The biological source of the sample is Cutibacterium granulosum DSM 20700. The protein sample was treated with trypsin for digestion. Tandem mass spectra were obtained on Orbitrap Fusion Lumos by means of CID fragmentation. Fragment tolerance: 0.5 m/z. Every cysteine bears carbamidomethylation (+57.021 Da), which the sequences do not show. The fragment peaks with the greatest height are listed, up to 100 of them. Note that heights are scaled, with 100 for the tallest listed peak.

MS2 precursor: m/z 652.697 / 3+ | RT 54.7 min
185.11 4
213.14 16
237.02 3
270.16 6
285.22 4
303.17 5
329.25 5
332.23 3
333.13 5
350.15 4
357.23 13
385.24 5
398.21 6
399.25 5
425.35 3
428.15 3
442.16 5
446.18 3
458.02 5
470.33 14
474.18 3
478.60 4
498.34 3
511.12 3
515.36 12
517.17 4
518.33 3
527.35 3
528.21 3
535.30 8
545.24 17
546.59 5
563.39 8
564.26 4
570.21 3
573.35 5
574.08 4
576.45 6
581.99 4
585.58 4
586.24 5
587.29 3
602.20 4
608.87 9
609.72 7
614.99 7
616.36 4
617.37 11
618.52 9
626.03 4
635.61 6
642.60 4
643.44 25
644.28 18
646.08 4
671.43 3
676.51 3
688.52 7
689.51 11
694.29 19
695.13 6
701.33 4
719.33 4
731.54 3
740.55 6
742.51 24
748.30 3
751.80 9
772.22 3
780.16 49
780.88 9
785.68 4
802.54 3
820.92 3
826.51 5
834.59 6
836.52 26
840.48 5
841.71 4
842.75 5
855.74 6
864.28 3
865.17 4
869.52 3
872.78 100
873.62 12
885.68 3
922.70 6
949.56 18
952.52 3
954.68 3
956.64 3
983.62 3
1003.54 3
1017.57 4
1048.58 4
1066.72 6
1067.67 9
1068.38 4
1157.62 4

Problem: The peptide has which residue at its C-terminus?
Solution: It is arginine (R).

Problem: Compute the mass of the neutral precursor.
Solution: 1955.069 Da, which is the difference m/z − 1.00728 multiplied by 3.

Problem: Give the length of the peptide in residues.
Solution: 19 residues long.

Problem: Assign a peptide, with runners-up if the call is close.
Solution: LVGQGDGLFLPMGASKPIR
ID confidence: very high

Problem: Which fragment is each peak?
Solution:
m/z 213.14: b2
m/z 357.23: y10+++
m/z 385.24: y3
m/z 398.21: b4
m/z 563.39: y16+++
m/z 570.21: b6
m/z 608.87: y11++
m/z 643.44: b13++
m/z 671.43: y6
m/z 694.29: y13++
m/z 742.51: y14-H2O++
m/z 751.80: y14++
m/z 780.16: y15++
m/z 872.78: y17++
m/z 956.64: y9

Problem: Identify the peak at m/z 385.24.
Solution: The signal at m/z 385.24 corresponds to y3, namely the last 3 residues (PIR), charge 1+.

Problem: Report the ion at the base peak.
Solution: For m/z 872.78, the assignment is y17++: the last 17 residues (GQGDGLFLPMGASKPIR), charge 2+.

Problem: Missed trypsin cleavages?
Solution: No missed sites.

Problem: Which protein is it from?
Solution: Cell division protein FtsK (L860_03490, A0A9X5LUQ5), residues 715 to 733; it is shared, with other genes numbering 1.